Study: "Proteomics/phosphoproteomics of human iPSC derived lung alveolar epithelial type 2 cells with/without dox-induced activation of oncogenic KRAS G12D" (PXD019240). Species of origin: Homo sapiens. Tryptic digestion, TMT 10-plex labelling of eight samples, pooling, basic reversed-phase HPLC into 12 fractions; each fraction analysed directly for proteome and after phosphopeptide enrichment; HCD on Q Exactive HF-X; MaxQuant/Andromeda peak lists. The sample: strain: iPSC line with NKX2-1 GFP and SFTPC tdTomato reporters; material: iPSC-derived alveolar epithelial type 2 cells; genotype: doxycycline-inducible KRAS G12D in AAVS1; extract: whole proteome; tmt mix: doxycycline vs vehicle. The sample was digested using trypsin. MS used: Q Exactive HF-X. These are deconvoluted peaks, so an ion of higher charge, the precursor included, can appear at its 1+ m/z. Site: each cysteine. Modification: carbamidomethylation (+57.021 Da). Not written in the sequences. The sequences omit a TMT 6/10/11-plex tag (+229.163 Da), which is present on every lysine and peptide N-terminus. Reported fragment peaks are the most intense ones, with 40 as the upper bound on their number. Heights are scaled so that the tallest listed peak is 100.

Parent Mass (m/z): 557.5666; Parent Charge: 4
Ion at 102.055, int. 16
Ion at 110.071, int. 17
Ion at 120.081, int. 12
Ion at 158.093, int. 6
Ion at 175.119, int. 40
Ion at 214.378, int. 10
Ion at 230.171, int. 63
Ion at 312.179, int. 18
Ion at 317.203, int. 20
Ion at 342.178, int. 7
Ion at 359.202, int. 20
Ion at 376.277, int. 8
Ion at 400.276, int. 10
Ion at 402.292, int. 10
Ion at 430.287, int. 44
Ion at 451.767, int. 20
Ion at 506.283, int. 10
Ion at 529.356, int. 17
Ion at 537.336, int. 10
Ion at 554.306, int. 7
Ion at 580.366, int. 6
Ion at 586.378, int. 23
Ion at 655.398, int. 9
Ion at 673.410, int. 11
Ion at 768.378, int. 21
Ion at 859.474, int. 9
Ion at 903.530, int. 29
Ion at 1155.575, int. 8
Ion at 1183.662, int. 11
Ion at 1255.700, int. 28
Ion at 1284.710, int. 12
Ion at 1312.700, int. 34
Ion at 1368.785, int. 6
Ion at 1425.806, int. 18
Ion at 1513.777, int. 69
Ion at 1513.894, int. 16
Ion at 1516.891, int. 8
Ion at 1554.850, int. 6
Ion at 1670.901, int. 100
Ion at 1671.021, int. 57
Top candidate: SLVGSEGLSKEQLEHR, probability 99%
Molecular formula: C90[13C]8H165N25[15N]2O31
Monoisotopic mass: 2226.2374 Da
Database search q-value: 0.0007
Observed mass: 2226.237 Da
Order not fixed by the main ion series: S9-Q12, L13-E14
Annotated peaks:
Ion at 102.055, int. 16 = imm E
Ion at 110.071, int. 17 = imm H
Ion at 120.081, int. 12 = ?
Ion at 158.093, int. 6 = y1-NH3
Ion at 175.119, int. 40 = y1
Ion at 214.378, int. 10 = ?
Ion at 230.171, int. 63 = tag ion
Ion at 312.179, int. 18 = y2
Ion at 317.203, int. 20 = b1
Ion at 342.178, int. 7 = ?
Ion at 359.202, int. 20 = ?
Ion at 376.277, int. 8 = ?
Ion at 400.276, int. 10 = ?
Ion at 402.292, int. 10 = a2
Ion at 430.287, int. 44 = b2
Ion at 451.767, int. 20 = ?
Ion at 506.283, int. 10 = ?
Ion at 529.356, int. 17 = b3
Ion at 537.336, int. 10 = ?
Ion at 554.306, int. 7 = y4
Ion at 580.366, int. 6 = ?
Ion at 586.378, int. 23 = b4
Ion at 655.398, int. 9 = b5-H2O
Ion at 673.410, int. 11 = b5
Ion at 768.378, int. 21 = ?
Ion at 859.474, int. 9 = b7
Ion at 903.530, int. 29 = ?
Ion at 1155.575, int. 8 = ?
Ion at 1183.662, int. 11 = ?
Ion at 1255.700, int. 28 = y8
Ion at 1284.710, int. 12 = ?
Ion at 1312.700, int. 34 = ?
Ion at 1368.785, int. 6 = y9
Ion at 1425.806, int. 18 = y10
Ion at 1513.777, int. 69 = ?
Ion at 1513.894, int. 16 = ?
Ion at 1516.891, int. 8 = ?
Ion at 1554.850, int. 6 = y11
Ion at 1670.901, int. 100 = ?
Ion at 1671.021, int. 57 = ?